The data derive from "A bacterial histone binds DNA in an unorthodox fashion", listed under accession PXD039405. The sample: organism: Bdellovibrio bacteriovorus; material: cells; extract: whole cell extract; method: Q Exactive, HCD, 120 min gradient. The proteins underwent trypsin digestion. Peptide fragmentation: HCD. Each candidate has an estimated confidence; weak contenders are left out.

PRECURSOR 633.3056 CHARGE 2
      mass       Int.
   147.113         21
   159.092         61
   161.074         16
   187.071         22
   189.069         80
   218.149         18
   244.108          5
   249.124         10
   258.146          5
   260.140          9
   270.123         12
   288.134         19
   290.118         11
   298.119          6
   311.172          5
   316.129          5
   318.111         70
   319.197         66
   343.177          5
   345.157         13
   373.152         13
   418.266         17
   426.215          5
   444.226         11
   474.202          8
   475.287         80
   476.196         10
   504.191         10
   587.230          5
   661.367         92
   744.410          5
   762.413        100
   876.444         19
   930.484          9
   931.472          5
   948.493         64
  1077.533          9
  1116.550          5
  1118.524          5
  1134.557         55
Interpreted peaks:
m/z 147.113: y1
m/z 159.092: Imm-W
m/z 161.074: a2
m/z 187.071: internal GE
m/z 189.069: b2
m/z 218.149: y2
m/z 244.108: internal WG
m/z 258.146: internal GVT
m/z 260.140: internal WT-CO
m/z 270.123: internal WT-H2O
m/z 288.134: internal WT
m/z 290.118: a3
m/z 298.119: internal EW-H2O
m/z 316.129: internal EW
m/z 318.111: b3
m/z 319.197: y3
m/z 343.177: internal WGV
m/z 345.157: internal TWG
m/z 373.152: internal GEW
m/z 418.266: y4
m/z 444.226: internal TWGV
m/z 475.287: y5
m/z 476.196: a4
m/z 504.191: b4
m/z 587.230: b5-H2O
m/z 661.367: y6
m/z 744.410: y7-H2O
m/z 762.413: y7
m/z 930.484: y8-H2O
m/z 931.472: y8-NH3
m/z 948.493: y8
m/z 1077.533: y9
m/z 1116.550: y10-H2O
m/z 1134.557: y10
Proposed peptides:
#1 MGEWTWGVTAK (very strong)
Mass error: +4.4 ppm; Explained intensity: 95%; Bonds covered: 10 of 10; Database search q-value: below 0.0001; Protein match: Major outer membrane protein (Bd0427, Q6MQN4); Protein positions: 125-135; Species: Bdellovibrio bacteriovorus; Neutral mass: 1264.597 Da; Stretches of unproven order: none